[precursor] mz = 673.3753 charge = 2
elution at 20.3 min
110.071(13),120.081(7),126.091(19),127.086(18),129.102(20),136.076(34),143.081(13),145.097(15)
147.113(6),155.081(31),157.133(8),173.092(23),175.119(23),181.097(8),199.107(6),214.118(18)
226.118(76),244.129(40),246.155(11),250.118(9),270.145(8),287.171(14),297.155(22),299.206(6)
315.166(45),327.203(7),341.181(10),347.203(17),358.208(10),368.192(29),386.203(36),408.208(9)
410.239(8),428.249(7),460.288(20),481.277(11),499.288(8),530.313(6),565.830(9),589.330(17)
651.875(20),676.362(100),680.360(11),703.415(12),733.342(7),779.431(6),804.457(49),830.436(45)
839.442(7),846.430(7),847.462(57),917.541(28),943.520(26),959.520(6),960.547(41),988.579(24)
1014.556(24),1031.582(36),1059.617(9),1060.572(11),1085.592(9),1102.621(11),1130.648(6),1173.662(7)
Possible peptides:
#1 ATAAAIK[+43.0058]SELTAR (90%)
Mods: carbamylation on K7; Molecular formula: C56H100N18O20; Precursor error: -0.1 ppm; Intensity explained: 67%; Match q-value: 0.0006; Protein match: Bifunctional protein FolD (folD, Q9K3J6); Protein positions: 10-22; Protein's organism: Streptomyces coelicolor; Order not shown by the fragments: A1-T2
Peak assignments: 676.36: y6+ | 226.12: b3-H2O+ | 847.46: y7+ | 830.44: y7-NH3+ | 315.17: b4+ | 960.55: y8+ | 244.13: b3+ | 1031.58: y9+ | 386.20: b5+ | 155.08: b2-H2O+ | 368.19: b5-H2O+ | 943.52: y8-NH3+ | 1014.56: y9-NH3+ | 175.12: y1+ | 173.09: b2+ | 297.16: b4-H2O+ | 460.29: y4+ | 214.12: int AAA | 347.20: y3+ | 589.33: y5+ | 145.10: a2+ | 287.17: a4+ | 143.08: int AA | 1102.62: y10+ | 246.16: y2+ | 481.28: b6-H2O+ | 358.21: a5+ | 1085.59: y10-NH3+ | 499.29: b6+ | 1173.66: y11+ | 327.20: int AAAI

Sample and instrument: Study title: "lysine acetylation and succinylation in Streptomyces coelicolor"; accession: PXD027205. The material is from Streptomyces coelicolor. Cleaved with trypsin. Instrument: Q Exactive HF-X (fragmentation by HCD).